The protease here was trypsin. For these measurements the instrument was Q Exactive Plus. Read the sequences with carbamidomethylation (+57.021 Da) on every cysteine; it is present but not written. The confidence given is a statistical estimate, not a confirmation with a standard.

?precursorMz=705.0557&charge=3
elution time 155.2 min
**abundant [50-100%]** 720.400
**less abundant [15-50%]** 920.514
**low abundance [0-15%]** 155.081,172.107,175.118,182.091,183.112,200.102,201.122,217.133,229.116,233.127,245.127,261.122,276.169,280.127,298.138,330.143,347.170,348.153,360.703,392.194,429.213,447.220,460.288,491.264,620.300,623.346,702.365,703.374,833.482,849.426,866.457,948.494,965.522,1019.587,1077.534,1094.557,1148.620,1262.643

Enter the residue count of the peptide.
Number of residues: 18.

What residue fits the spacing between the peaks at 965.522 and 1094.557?
Measured gap 129.035 versus residue mass 129.043: a match to glutamate (E).

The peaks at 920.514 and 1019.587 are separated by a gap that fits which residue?
The two peaks differ by 99.073; this matches valine (V), residue mass 99.068.

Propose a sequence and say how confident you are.
#1 QAFKPFFVEVSLPYSVVR (confidence 0.99)

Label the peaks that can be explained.
172.107 (a2); 175.118 (y1); 182.091 (b2-H2O); 183.112 (int(SL-H2O)); 200.102 (b2); 201.122 (int(SL)); 217.133 (int(PF-CO)); 229.116 (int(VE)); 233.127 (int(PY-CO)); 245.127 (int(PF)); 261.122 (int(PY)); 276.169 (int(FK)); 330.143 (b3-NH3); 347.170 (b3); 348.153 (int(PYS)); 360.703 (y6(2+)); 392.194 (int(PFF)); 447.220 (int(PYSV)); 460.288 (y4); 491.264 (int(PFFV)); 623.346 (y5); 702.365 (b6-NH3); 703.374 (y6-NH3); 720.400 (y6); 833.482 (y7); 849.426 (b7-NH3); 866.457 (b7); 920.514 (y8); 948.494 (b8-NH3); 965.522 (b8); 1019.587 (y9); 1077.534 (b9-NH3); 1094.557 (b9); 1148.620 (y10); 1262.643 (b11-H2O)

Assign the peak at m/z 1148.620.
The m/z 1148.620 peak is y10, meaning the last 10 residues (EVSLPYSVVR), charge 1+.

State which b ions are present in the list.
b2, b3, b7, b8 and b9.

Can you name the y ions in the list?
y1, y4, y5, y6, y7, y8, y9 and y10.

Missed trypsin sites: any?
No site was missed.